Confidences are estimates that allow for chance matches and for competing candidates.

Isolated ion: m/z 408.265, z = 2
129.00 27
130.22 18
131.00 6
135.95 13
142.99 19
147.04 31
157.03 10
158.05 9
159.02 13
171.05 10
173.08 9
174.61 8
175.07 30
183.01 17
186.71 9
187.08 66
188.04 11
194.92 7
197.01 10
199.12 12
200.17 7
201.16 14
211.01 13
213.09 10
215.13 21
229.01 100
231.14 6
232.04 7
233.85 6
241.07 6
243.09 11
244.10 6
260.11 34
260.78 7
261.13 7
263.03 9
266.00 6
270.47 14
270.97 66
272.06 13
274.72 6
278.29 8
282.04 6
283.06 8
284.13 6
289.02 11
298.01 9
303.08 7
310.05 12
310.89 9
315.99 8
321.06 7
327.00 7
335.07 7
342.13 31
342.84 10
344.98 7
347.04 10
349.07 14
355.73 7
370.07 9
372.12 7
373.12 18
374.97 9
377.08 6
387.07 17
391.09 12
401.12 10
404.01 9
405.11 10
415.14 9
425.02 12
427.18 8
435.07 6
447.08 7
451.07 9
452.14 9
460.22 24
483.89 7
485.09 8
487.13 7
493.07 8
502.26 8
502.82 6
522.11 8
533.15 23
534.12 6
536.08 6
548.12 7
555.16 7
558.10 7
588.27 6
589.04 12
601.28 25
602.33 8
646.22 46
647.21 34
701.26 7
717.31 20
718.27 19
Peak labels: 187.08 [a2+]; 260.11 [y2+]; 147.04 [y1+]; 129.00 [y1-H2O+]; 601.28 [y5+]; 215.13 [b2+]; 373.12 [y3+]; 197.01 [b2-H2O+]; 502.26 [y4+]; 602.33 [y5+ isotope]
ID: TLVEILK (confidence 0.99)
Modified residues: none | Chemical formula: C38H70N8O11 | Cleavages seen: 5 of 6 | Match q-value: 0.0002 | Protein: DUF362 domain-containing protein (Tery_4384, Q10WK1) | Protein positions: 235-241 | Taxon: Trichodesmium erythraeum | Precursor neutral mass: 814.515 Da | Residues whose order the peaks leave open: T1-L2

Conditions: The origin of the sample is Trichodesmium erythraeum IMS101. The peptides come from proteins digested with trypsin. Tandem mass spectra were obtained on Orbitrap Fusion. Fragment m/z values are accurate only to about 0.5.